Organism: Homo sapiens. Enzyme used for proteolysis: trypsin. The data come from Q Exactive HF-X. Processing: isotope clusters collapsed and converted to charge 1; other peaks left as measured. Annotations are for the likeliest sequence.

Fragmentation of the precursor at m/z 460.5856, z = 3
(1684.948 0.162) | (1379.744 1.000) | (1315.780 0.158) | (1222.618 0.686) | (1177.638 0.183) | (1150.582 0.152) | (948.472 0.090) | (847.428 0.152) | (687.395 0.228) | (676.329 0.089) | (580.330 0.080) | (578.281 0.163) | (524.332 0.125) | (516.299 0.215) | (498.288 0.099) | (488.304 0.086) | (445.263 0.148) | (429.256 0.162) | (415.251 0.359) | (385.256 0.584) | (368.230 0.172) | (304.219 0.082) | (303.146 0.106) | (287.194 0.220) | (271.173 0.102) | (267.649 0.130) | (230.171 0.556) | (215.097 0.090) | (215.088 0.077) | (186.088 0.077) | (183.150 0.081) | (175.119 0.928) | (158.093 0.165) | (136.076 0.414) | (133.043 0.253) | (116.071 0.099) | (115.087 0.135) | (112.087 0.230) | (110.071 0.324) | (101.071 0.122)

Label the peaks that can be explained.
175.119 y1; 385.256 y3; 287.194 b1; 415.251 b2; 516.299 b3; 676.329 b4; 158.093 y1-NH3; 368.230 y3-NH3; 524.332 y4-NH3; 687.395 y5-NH3; 847.428 y6-NH3; 948.472 y7-NH3; 498.288 b3-H2O; 488.304 a3; 1379.744 parent; 101.071 imm(Q); 112.087 imm(R-NH3); 133.043 imm(C(cam)); 136.076 imm(Y); 230.171 tag ion

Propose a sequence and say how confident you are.
[+229.1629]-GQTC[+57.0215]YRPLR
Confidence: almost certain

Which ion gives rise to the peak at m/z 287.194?
For m/z 287.194, the assignment is b1: the first residue (G), charge 1+.

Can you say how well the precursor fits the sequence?
The mass error is +0.5 ppm, as the calculated m/z is 460.5854.

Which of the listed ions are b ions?
b1, b2, b3 and b4.